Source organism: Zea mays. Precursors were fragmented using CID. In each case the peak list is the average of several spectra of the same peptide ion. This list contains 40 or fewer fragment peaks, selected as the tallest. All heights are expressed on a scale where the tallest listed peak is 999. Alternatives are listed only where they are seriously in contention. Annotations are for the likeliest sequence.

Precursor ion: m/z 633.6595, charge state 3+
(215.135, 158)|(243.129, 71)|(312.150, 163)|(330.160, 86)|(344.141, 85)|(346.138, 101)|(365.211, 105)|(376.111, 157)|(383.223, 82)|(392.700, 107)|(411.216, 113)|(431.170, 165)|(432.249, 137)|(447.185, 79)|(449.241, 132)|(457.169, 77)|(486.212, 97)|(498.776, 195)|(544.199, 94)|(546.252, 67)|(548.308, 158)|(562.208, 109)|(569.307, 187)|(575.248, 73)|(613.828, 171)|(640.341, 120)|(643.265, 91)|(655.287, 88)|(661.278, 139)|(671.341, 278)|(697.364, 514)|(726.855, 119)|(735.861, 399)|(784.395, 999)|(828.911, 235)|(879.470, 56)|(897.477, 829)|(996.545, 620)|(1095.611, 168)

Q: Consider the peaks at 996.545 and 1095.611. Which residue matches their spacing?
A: The gap equals 99.066 and corresponds to valine (V), which has a residue mass of 99.068.

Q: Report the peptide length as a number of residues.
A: 18 residues long.

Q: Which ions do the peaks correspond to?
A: 432.249: y4, 569.307: y5 +H, 640.341: y6 +A, 697.364: y7 +G, 784.395: y8 +S, 392.700: y8^2+, 897.477: y9 +L, 449.241: y9^2+, 996.545: y10 +V, 498.776: y10^2+, 1095.611: y11 +V, 548.308: y11^2+, 613.828: y12^2+ +M, 671.341: y13^2+ +D, 735.861: y14^2+ +E, 828.911: y16^2+ +SV, 243.129: b2 +EL, 330.160: b3 +S, 879.470: y9-H2O, 726.855: y14-H2O^2+, 312.150: b3-H2O, 411.216: b4-H2O, 655.287: b6-H2O, 215.135: a2, 344.141: internal-VED, 346.138: internal-DMV, 376.111: internal-EDM, 431.170: internal-SVED

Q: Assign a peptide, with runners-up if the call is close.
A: ELSVEDMVVLSGAHTVGR
P(correct): 99%

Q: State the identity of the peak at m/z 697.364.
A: The annotation at m/z 697.364 is y7, which stands for the last 7 residues (GAHTVGR), charge 1+.

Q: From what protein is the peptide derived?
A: Peroxidase 1 (PER1, A5H8G4), residues 189 to 206.

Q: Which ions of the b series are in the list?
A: b2 and b3.

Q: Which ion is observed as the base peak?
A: The ion observed at m/z 784.395 is y8. It represents the last 8 residues (SGAHTVGR), charge 1+.